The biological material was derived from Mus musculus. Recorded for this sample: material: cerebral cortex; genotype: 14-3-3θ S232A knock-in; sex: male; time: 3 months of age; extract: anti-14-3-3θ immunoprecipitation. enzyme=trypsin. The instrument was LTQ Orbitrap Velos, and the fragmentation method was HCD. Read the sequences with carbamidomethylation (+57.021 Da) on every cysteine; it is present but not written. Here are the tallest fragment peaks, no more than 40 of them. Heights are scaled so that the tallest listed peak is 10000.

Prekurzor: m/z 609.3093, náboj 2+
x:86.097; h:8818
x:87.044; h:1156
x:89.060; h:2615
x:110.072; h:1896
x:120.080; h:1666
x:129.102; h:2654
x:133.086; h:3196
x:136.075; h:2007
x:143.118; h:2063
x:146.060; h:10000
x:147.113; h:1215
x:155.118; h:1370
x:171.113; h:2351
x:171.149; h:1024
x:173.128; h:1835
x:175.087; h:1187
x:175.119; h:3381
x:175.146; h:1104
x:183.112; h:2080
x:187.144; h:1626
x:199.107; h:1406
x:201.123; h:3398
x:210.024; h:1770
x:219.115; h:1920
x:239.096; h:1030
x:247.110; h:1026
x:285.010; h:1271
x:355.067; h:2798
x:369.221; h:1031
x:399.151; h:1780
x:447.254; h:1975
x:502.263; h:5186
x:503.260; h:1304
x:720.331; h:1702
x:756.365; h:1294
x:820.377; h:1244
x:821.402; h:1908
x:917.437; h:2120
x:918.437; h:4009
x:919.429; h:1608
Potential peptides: unassigned